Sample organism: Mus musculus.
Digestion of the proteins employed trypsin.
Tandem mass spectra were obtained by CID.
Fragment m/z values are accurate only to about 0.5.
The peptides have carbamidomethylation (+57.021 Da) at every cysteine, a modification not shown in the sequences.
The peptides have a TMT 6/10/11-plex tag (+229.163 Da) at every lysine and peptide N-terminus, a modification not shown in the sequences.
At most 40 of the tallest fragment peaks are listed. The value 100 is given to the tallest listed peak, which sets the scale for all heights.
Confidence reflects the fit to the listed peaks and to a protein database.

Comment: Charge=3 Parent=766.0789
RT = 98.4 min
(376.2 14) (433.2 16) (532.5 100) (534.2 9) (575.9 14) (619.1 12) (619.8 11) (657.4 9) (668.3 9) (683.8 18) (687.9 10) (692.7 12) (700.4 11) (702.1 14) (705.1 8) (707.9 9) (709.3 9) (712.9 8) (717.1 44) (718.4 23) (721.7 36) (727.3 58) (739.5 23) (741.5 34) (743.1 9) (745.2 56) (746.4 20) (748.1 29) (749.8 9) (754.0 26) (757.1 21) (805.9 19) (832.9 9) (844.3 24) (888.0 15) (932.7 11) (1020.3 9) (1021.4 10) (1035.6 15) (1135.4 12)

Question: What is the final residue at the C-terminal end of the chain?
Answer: K = lysine.

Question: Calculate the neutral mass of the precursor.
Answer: 2295.215 Da, from (m/z − 1.00728) × 3.

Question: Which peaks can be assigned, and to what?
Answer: 376.2 [y1+ +K], 433.2 [y2+ +G], 534.2 [y3+ +T], 745.2 [y5+ +PN], 700.4 [b2+ +KL], 532.5 [b5++ +TFD], 575.9 [b6++ +S], 619.8 [b7++ +S], 692.7 [b8++ +F], 932.7 [b12++], 749.8 [y12-H3PO4++], 683.8 [b8-H2O++], 727.3 [b9-H3PO4++], 832.9 [b11-H3PO4++], 1035.6 [a5+], 746.4 [y5+ 13C]

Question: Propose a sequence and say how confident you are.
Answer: KLTFDSSFS(+79.97)PNTGK (prob. 95%)

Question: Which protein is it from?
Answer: Non-selective voltage-gated ion channel VDAC1 (Vdac1, Q60932), residues 109 to 122.

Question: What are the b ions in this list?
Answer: b2, b5, b6, b7, b8 and b12.